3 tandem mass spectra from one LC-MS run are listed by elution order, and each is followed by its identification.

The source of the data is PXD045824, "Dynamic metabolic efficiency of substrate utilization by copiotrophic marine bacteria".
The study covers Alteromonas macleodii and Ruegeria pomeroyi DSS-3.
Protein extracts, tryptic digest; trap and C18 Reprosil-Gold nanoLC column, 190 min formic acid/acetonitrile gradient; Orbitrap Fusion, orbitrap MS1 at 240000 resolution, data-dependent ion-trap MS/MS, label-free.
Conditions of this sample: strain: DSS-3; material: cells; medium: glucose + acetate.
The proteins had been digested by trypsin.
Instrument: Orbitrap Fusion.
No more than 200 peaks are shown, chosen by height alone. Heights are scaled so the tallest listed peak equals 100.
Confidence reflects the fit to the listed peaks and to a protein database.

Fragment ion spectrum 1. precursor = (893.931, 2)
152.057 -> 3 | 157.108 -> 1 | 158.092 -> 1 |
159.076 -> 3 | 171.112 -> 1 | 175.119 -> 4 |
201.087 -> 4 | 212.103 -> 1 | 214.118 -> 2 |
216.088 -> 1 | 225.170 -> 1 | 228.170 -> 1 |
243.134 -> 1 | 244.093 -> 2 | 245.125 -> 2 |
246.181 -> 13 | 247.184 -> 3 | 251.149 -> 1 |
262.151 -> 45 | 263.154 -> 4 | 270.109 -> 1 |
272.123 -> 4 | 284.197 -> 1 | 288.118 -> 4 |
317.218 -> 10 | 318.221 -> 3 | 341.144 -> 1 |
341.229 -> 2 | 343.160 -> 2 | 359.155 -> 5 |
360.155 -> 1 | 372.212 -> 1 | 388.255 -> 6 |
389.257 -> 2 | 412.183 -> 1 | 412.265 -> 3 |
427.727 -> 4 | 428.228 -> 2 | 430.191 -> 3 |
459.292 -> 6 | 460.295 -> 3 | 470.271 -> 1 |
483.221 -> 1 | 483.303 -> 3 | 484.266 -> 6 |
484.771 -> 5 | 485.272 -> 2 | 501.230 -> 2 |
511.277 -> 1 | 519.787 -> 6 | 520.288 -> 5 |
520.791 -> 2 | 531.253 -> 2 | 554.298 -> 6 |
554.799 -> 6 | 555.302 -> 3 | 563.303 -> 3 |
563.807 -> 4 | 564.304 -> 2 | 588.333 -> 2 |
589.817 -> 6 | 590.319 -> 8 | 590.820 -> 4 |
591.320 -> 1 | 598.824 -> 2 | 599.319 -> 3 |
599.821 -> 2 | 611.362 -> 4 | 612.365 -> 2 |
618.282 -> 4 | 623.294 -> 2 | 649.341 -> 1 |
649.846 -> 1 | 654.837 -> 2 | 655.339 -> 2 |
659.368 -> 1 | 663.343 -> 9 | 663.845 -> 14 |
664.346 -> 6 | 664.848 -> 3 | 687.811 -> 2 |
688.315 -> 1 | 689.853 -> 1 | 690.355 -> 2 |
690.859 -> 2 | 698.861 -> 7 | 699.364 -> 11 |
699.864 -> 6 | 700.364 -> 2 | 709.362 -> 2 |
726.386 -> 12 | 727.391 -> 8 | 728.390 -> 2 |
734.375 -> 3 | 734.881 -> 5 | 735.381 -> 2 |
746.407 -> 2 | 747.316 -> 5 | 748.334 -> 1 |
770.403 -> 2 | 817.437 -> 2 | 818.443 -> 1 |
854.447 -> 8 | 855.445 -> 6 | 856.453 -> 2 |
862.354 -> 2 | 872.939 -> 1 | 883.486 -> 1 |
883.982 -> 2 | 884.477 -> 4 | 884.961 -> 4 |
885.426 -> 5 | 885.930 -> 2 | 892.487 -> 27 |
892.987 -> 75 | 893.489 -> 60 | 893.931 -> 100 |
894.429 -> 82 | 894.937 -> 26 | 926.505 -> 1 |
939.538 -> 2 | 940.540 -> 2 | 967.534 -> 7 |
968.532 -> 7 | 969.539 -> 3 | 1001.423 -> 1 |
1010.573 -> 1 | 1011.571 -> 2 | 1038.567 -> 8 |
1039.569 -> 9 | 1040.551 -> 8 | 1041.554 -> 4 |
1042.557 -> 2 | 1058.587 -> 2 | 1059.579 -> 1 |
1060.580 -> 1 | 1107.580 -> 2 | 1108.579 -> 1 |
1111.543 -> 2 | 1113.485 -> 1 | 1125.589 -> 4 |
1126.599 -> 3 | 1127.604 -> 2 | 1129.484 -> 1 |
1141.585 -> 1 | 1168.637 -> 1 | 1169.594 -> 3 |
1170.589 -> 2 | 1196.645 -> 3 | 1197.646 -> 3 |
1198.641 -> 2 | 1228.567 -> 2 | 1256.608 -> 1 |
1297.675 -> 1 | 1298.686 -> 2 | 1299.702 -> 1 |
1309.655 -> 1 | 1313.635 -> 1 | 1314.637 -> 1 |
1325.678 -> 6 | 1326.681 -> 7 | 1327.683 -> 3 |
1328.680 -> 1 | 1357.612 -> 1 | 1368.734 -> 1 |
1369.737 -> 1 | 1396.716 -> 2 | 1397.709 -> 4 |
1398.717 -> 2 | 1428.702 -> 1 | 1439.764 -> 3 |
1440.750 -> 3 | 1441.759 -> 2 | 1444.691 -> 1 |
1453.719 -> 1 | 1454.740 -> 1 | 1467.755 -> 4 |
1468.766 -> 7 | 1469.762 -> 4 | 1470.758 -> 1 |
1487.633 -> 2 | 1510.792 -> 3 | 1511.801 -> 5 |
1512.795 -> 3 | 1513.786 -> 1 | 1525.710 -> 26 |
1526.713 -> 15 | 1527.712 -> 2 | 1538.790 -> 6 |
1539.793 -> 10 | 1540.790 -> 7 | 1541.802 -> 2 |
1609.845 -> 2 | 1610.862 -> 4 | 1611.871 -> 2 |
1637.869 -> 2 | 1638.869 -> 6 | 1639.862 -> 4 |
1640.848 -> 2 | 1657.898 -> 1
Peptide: GLIEEVQRDESGPDSR
Probability correct: 99%
PTMs: none
Organism: Ruegeria pomeroyi
Matched peaks: 175.119 [y1]; 262.151 [y2]; 531.253 [y5]; 618.282 [y6]; 862.354 [y8]; 623.294 [y11++]; 687.811 [y12++]; 171.112 [b2]; 284.197 [b3]; 1256.608 [b11]; 1313.635 [b12]; 1525.710 [b14]; 157.108 [y1-H2O]; 158.092 [y1-NH3]; 245.125 [y2-NH3]; 1001.423 [y9-NH3]; 1129.484 [y10-NH3]; 1228.567 [y11-NH3]; 1357.612 [y12-NH3]; 885.426 [precursor-NH3++]; 893.931 [precursor++]; 270.109 [int. GPD]; 263.154 [y2 M+1]; 688.315 [y12++ M+1]; 885.930 [precursor-NH3++ M+1]; 894.429 [precursor++ M+1]; 894.937 [precursor++ M+2]; 1314.637 [b12 M+1]; 1526.713 [b14 M+1]; 1527.712 [b14 M+2]
Probably mixed in: RLAAAQDQIASAEAAAVK/2 at m/z 892.49, with 246.181 [y2]; 317.218 [y3]; 341.229 [b3]; 388.255 [y4]; 412.265 [b4]; 459.292 [y5]; 483.303 [b5]; 588.333 [y6]; 611.362 [b6]; 659.368 [y7]; 726.386 [b7]; 746.407 [y8]; 817.437 [y9]; 854.447 [b8]; 967.534 [b9]; 1038.567 [b10]; 1058.587 [y11]; 1325.678 [b13]; 1396.716 [b14]; 1467.755 [b15]; 1538.790 [b16]; 1637.869 [b17]

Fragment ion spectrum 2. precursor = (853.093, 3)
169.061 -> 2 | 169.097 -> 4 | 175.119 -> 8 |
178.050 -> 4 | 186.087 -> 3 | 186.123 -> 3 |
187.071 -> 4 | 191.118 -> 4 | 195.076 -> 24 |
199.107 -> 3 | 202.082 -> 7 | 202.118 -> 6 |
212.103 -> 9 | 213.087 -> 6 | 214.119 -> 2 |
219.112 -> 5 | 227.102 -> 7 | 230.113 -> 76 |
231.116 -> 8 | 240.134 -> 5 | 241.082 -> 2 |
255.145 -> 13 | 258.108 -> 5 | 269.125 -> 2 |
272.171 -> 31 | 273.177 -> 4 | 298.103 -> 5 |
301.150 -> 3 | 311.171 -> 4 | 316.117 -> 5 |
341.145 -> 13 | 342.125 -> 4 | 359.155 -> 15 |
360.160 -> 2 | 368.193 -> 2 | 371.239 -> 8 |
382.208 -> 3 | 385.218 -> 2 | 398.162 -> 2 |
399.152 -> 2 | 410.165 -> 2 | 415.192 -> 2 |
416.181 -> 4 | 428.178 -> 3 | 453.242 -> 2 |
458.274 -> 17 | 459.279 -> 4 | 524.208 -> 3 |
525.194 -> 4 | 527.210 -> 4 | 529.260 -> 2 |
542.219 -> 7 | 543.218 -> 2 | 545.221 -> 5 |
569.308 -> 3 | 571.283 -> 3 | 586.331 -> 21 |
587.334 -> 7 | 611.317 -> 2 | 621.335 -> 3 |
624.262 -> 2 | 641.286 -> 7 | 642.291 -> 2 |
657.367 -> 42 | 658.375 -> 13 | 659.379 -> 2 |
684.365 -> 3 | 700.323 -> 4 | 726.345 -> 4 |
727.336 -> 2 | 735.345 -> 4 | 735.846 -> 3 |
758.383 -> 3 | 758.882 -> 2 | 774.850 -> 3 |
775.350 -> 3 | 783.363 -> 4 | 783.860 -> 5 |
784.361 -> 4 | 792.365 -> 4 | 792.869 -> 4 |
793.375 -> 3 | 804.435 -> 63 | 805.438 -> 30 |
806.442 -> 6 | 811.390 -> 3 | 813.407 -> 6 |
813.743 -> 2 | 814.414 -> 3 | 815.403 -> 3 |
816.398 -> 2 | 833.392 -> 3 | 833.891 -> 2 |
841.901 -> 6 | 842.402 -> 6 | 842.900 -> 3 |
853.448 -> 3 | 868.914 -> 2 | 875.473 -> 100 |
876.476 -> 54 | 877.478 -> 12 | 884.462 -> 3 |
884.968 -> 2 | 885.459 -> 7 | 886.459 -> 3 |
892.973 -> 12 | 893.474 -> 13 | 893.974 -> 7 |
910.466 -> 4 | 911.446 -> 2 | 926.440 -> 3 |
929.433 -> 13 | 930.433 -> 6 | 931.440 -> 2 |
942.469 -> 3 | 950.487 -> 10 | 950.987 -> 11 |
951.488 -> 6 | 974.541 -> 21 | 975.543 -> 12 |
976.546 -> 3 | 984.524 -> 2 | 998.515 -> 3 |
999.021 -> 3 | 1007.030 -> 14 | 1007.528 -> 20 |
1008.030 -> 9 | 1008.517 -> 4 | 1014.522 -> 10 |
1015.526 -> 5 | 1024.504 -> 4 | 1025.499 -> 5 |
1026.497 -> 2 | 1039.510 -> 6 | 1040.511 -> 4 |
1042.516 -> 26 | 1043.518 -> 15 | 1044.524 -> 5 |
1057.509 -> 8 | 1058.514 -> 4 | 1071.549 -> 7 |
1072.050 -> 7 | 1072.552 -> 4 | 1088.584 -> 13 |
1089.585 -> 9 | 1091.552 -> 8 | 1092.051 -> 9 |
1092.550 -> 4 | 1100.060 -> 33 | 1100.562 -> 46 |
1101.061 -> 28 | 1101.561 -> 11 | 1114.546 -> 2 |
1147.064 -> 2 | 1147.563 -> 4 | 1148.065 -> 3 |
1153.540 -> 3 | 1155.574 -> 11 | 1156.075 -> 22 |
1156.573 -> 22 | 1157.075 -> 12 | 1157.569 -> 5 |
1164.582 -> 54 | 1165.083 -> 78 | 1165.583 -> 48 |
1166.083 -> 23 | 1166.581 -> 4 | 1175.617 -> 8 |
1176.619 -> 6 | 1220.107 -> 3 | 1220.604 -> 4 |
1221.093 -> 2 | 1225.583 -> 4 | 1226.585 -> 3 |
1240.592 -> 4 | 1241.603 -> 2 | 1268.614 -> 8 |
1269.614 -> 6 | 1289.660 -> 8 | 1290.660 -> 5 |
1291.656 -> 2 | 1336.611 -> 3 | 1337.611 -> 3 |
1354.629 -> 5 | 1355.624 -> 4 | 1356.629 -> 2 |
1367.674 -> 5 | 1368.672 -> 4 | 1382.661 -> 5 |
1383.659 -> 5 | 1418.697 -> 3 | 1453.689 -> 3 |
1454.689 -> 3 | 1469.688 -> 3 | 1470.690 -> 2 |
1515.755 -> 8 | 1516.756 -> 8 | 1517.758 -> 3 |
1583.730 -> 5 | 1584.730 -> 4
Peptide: TQEGEIDRLPENSNVAFAQSVPR
Probability correct: 99%
PTMs: none
Organism: Ruegeria pomeroyi
Matched peaks: 175.119 [y1]; 272.171 [y2]; 371.239 [y3]; 186.123 [y3++]; 458.274 [y4]; 586.331 [y5]; 657.367 [y6]; 804.435 [y7]; 875.473 [y8]; 974.541 [y9]; 1088.584 [y10]; 1175.617 [y11]; 1289.660 [y12]; 1418.697 [y13]; 1515.755 [y14]; 758.383 [y14++]; 892.973 [y16++]; 950.487 [y17++]; 1007.030 [y18++]; 1071.549 [y19++]; 1100.060 [y20++]; 1164.582 [y21++]; 230.113 [b2]; 359.155 [b3]; 416.181 [b4]; 545.221 [b5]; 929.433 [b8]; 1042.516 [b9]; 1268.614 [b11]; 1382.661 [b12]; 1469.688 [b13]; 735.345 [b13++]; 1583.730 [b14]; 792.365 [b14++]; 841.901 [b15++]; 255.145 [y2-NH3]; 569.308 [y5-NH3]; 884.462 [y16-NH3++]; 998.515 [y18-NH3++]; 1091.552 [y20-NH3++]; 1155.574 [y21-H2O++]; 1156.075 [y21-NH3++]; 1220.107 [y22-NH3++]; 212.103 [b2-H2O]; 213.087 [b2-NH3]; 341.145 [b3-H2O]; 342.125 [b3-NH3]; 399.152 [b4-NH3]; 527.210 [b5-H2O]; 1024.504 [b9-H2O]; 726.345 [b13-H2O++]; 783.363 [b14-H2O++]; 783.860 [b14-NH3++]; 833.392 [b15-NH3++]; 868.914 [b16-NH3++]; 202.118 [a2]; 1014.522 [a9]; 169.061 [int. EG-H2O]; 187.071 [int. EG]; 191.118 [int. AF-CO]; 199.107 [int. PE-CO]; 202.082 [int. NS]; 214.119 [int. NV]; 219.112 [int. AF]; 227.102 [int. PE]; 258.108 [int. QE]; 301.150 [int. SNV]; 385.218 [int. IDR]; 415.192 [int. NSNV]; 428.178 [int. PENS]; 542.219 [int. PENSN]; 641.286 [int. PENSNV]; 231.116 [b2 M+1]; 273.177 [y2 M+1]; 360.160 [b3 M+1]; 459.279 [y4 M+1]; 543.218 [int. PENSN M+1]; 587.334 [y5 M+1]; 642.291 [int. PENSNV M+1]; 658.375 [y6 M+1]; 659.379 [y6 M+2]; 735.846 [b13++ M+1]; 758.882 [y14++ M+1]; 784.361 [b14-NH3++ M+1]; 792.869 [b14++ M+1]; 793.375 [b14++ M+2]; 805.438 [y7 M+1]; 806.442 [y7 M+2]; 833.891 [b15-NH3++ M+1]; 842.402 [b15++ M+1]; 842.900 [b15++ M+2]; 876.476 [y8 M+1]; 877.478 [y8 M+2]; 884.968 [y16-NH3++ M+1]; 893.474 [y16++ M+1]; 893.974 [y16++ M+2]; 930.433 [b8 M+1]; 931.440 [b8 M+2]; 950.987 [y17++ M+1]; 951.488 [y17++ M+2]; 975.543 [y9 M+1]; 976.546 [y9 M+2]; 999.021 [y18-NH3++ M+1]; 1007.528 [y18++ M+1]; 1008.030 [y18++ M+2]; 1015.526 [a9 M+1]; 1025.499 [b9-H2O M+1]; 1026.497 [b9-H2O M+2]; 1043.518 [b9 M+1]; 1044.524 [b9 M+2]; 1072.050 [y19++ M+1]; 1072.552 [y19++ M+2]; 1089.585 [y10 M+1]; 1092.051 [y20-NH3++ M+1]; 1092.550 [y20-NH3++ M+2]; 1100.562 [y20++ M+1]; 1101.061 [y20++ M+2]; 1101.561 [y20++ M+3]; 1156.573 [y21-NH3++ M+1]; 1157.075 [y21-NH3++ M+2]; 1157.569 [y21-NH3++ M+3]; 1165.083 [y21++ M+1]; 1165.583 [y21++ M+2]; 1166.083 [y21++ M+3]; 1176.619 [y11 M+1]; 1220.604 [y22-NH3++ M+1]; 1269.614 [b11 M+1]; 1290.660 [y12 M+1]; 1291.656 [y12 M+2]; 1383.659 [b12 M+1]; 1470.690 [b13 M+1]; 1516.756 [y14 M+1]; 1517.758 [y14 M+2]; 1584.730 [b14 M+1]

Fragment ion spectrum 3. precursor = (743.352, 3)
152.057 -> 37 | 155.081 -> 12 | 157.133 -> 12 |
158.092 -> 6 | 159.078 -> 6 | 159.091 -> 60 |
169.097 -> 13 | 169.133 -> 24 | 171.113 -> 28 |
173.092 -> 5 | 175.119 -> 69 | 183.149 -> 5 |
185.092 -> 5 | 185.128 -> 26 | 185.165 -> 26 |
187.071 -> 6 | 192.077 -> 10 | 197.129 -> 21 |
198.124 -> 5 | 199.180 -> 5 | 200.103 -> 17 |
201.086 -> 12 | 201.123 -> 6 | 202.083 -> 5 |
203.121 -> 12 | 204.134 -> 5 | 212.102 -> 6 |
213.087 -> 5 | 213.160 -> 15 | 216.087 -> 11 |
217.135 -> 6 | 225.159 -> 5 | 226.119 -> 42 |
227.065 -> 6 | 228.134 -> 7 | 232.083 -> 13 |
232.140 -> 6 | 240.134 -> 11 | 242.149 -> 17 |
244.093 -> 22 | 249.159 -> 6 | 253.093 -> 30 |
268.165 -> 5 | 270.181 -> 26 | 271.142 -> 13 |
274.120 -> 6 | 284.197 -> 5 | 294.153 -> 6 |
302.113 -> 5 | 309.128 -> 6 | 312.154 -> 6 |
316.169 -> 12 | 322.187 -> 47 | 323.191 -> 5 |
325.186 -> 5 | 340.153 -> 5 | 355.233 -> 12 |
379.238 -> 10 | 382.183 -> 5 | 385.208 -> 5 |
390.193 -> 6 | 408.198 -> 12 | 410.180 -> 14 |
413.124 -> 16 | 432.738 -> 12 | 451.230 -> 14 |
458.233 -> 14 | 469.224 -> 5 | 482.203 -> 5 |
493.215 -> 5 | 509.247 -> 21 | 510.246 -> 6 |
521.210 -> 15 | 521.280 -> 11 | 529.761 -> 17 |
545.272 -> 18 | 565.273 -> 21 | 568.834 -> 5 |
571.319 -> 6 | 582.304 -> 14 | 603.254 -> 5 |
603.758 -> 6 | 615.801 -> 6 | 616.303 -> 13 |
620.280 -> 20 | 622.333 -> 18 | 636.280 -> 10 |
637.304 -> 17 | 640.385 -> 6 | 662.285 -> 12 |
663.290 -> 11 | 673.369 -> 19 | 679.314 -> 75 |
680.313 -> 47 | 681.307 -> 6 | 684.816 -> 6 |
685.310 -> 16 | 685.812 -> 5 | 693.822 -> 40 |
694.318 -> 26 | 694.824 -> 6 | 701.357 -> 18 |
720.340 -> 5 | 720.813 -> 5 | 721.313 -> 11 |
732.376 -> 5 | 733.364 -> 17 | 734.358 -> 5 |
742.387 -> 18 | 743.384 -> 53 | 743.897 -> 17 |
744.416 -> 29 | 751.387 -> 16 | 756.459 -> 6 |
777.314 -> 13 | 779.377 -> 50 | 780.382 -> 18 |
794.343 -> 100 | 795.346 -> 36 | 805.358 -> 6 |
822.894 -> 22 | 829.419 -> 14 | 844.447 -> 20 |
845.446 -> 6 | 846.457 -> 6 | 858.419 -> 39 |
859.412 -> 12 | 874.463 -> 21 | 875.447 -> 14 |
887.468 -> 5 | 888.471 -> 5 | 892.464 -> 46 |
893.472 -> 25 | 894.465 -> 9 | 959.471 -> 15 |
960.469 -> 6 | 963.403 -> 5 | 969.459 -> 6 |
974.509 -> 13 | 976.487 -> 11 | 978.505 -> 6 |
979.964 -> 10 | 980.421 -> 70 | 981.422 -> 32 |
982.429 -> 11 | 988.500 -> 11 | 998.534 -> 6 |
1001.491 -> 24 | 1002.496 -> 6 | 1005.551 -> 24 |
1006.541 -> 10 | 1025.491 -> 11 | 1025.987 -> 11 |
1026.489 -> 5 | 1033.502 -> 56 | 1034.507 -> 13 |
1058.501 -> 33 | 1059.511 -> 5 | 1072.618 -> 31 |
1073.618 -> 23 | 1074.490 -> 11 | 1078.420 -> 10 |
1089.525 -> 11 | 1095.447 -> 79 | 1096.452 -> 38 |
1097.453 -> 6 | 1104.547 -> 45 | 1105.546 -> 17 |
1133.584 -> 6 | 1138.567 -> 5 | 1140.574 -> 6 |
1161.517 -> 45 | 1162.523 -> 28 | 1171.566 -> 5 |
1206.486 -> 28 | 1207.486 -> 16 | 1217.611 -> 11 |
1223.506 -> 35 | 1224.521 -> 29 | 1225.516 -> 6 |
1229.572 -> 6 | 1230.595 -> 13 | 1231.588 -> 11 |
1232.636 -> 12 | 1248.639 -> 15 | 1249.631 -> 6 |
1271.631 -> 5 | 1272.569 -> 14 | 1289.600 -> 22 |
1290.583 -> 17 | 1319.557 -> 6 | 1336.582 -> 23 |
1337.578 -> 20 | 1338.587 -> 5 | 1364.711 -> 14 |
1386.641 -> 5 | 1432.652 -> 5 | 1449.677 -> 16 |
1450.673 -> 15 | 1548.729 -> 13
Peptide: AAQTNGHVIIQDWDNNEFR
Probability correct: 99%
PTMs: none
Organism: Ruegeria pomeroyi
Matched peaks: 175.119 [y1]; 322.187 [y2]; 451.230 [y3]; 226.119 [y3++]; 565.273 [y4]; 679.314 [y5]; 794.343 [y6]; 980.421 [y7]; 1095.447 [y8]; 1223.506 [y9]; 1336.582 [y10]; 1449.677 [y11]; 1548.729 [y12]; 271.142 [b3]; 779.377 [b8]; 390.193 [b8++]; 892.464 [b9]; 1005.551 [b10]; 1248.639 [b12]; 158.092 [y1-NH3]; 662.285 [y5-NH3]; 777.314 [y6-NH3]; 963.403 [y7-NH3]; 482.203 [y7-NH3++]; 1078.420 [y8-NH3]; 1206.486 [y9-NH3]; 603.254 [y9-H2O++]; 1319.557 [y10-NH3]; 1432.652 [y11-NH3]; 616.303 [b12-NH3++]; 751.387 [a8]; 185.165 [int. VI-CO]; 200.103 [int. AQ]; 213.160 [int. VI]; 242.149 [int. IQ]; 244.093 [int. QD]; 274.120 [int. DW-CO]; 294.153 [int. GHV]; 302.113 [int. DW]; 309.128 [int. NGH]; 355.233 [int. IIQ]; 408.198 [int. NGHV]; 410.180 [int. TNGH]; 159.091 [immonium W]; 323.191 [y2 M+1]; 603.758 [y9-H2O++ M+1]; 680.313 [y5 M+1]; 780.382 [b8 M+1]; 795.346 [y6 M+1]; 893.472 [b9 M+1]; 981.422 [y7 M+1]; 982.429 [y7 M+2]; 1096.452 [y8 M+1]; 1097.453 [y8 M+2]; 1207.486 [y9-NH3 M+1]; 1337.578 [y10 M+1]; 1338.587 [y10 M+2]; 1450.673 [y11 M+1]